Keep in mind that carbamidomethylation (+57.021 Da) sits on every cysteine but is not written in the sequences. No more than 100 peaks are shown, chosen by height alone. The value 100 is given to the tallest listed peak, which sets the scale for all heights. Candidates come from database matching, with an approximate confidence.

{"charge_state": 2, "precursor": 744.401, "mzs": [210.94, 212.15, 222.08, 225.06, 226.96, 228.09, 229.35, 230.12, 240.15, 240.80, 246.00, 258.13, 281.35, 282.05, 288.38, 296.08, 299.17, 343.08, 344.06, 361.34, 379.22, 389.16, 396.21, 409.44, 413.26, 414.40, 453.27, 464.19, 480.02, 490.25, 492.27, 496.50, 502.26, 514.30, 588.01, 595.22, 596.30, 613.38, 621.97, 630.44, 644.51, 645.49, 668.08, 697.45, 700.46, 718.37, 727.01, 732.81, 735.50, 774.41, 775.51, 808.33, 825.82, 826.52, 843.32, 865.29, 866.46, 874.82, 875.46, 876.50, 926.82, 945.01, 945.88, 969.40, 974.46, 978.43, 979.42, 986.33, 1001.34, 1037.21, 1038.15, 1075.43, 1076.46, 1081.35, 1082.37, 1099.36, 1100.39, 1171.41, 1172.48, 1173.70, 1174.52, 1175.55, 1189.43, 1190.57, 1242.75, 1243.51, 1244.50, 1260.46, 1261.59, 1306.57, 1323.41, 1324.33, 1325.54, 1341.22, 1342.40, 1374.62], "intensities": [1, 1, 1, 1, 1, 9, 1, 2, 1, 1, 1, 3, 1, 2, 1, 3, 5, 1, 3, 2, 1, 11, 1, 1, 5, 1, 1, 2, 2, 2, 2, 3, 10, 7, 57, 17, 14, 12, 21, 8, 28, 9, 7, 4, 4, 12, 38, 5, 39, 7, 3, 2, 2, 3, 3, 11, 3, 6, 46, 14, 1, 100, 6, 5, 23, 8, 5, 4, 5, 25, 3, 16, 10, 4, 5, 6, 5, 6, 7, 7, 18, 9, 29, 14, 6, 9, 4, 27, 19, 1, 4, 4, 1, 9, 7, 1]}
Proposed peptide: NLANTVTEE[+14.0157]ILEK
Estimated confidence: highly likely, 90%
Calculated mass: 1486.7879 Da; Intensity explained: 48%; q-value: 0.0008; Measured neutral mass: 1486.787 Da
Peak labels:
389.16 y3
502.26 y4
774.41 y6
875.46 y7
974.46 y8
1075.43 y9
1189.43 y10
1260.46 y11
228.09 b2
299.17 b3
413.26 b4
514.30 b5
613.38 b6
843.32 b8
986.33 b9
1099.36 b10
258.13 y2-H2O
1171.41 y10-H2O
1172.48 y10-NH3
1243.51 y11-NH3
621.97 y11-H2O²⁺
282.05 b3-NH3
697.45 b7-NH3
826.52 b8-NH3
969.40 b9-NH3
1081.35 b10-H2O
1082.37 b10-NH3
595.22 b6-H2O or y10²⁺
735.50 precursor-H2O²⁺
414.40 b4+i
775.51 y6+i
876.50 y7+i
1076.46 y9+i
1100.39 b10+i
1190.57 y10+i
1244.50 y11-NH3+i
1261.59 y11+i

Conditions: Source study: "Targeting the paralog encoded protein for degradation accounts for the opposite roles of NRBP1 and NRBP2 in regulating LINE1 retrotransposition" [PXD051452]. Sample organism: Homo sapiens. Protease: trypsin. Fragment masses are of low resolution, good to about 0.5 m/z.